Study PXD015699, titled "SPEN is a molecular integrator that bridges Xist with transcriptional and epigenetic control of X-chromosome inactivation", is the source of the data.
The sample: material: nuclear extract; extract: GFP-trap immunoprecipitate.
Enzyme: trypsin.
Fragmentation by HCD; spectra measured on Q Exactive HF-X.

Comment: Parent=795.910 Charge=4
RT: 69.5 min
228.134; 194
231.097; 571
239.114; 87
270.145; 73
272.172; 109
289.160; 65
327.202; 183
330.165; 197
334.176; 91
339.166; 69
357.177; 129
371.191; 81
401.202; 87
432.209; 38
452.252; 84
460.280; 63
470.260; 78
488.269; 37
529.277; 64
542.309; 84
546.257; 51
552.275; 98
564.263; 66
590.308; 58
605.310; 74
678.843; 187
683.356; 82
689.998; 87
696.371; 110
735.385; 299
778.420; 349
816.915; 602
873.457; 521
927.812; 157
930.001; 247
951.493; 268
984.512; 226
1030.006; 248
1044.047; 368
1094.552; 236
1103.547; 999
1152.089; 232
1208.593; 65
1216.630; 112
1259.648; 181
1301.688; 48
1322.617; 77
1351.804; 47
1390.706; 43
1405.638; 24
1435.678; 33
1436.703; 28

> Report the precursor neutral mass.
3179.611 Da = 4 × (m/z − 1.00728).

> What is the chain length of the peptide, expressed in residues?
The peptide is 27 residues long.

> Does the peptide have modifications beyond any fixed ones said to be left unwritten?
No, none.

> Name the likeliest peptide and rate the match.
#1 TEVAYVSKDTPMLLYLNTHTALEQMRR (0.99)

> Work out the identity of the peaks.
* 228.134 = internal LN
* 231.097 = b2
* 239.114 = internal TH
* 330.165 = b3
* 334.176 = internal VAY
* 371.191 = internal LEQ
* 401.202 = b4
* 432.209 = internal SKDT
* 546.257 = b5-18
* 564.263 = b5
* 678.843 = y11(2+)
* 696.371 = y17(3+)
* 735.385 = y12(2+)
* 816.915 = y13(2+)
* 873.457 = y14(2+)
* 930.001 = y15(2+)
* 1044.047 = y17(2+)
* 1152.089 = y19(2+)
* 1259.648 = y21(2+)
* 1322.617 = b12
* 1390.706 = y23(2+)